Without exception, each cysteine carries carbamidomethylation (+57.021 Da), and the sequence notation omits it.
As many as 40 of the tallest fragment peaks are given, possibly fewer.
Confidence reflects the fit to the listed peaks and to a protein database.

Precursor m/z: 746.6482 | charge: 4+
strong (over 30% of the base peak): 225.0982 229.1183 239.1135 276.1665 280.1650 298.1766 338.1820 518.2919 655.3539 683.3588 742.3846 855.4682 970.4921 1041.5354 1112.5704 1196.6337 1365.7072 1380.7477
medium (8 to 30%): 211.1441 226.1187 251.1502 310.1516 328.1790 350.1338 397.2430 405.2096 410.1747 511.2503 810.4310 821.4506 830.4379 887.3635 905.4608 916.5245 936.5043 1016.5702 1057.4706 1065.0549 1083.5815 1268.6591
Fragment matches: [(276.1665, "y(2)"), (405.2096, "y(3)"), (518.2919, "y(4)"), (655.3539, "y(5)"), (328.1790, "y(5) 2+"), (742.3846, "y(6)"), (855.4682, "y(7)"), (970.4921, "y(8)"), (1041.5354, "y(9)"), (1112.5704, "y(10)"), (1268.6591, "y(12)"), (1365.7072, "y(13)"), (683.3588, "y(13) 2+"), (298.1766, "b(3)"), (397.2430, "b(4)"), (821.4506, "b(8)"), (1196.6337, "b(11)"), (1380.7477, "b(13)"), (936.5043, "b(18) 2+"), (1065.0549, "b(21) 2+"), (280.1650, "b(3)-H2O"), (916.5245, "b(9)-H2O"), (211.1441, "PL internal"), (225.0982, "SH internal"), (229.1183, "DI internal"), (239.1135, "HT internal"), (251.1502, "HL internal"), (310.1516, "AHT internal"), (338.1820, "SHL internal"), (511.2503, "PGVAAD internal")]
Sequence: SPLVSHLSLFDIAHTPGVAADLSHIETR
Probability: 99%
Elemental formula: C133H211N37O41 | Theoretical neutral mass: 2982.5563 Da | Precursor error: +2.5 ppm | Share of listed intensity explained: 85% | Protein match: Malate dehydrogenase (A0A8C4I617) | Residues: 46-73 | Neutral mass: 2982.564 Da | Termini: one end was not made by the enzyme | Order not fixed by the main ion series: S1-L3, S5-S8, L9-D11, I12-A13, H14-T15, G17-V18, T27-R28

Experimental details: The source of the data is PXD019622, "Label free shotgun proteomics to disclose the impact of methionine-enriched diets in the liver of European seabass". Source species: Dicentrarchus labrax. Sample conditions: material: liver; time: 85 days of feeding. The proteins underwent trypsin digestion. MS used: Q Exactive.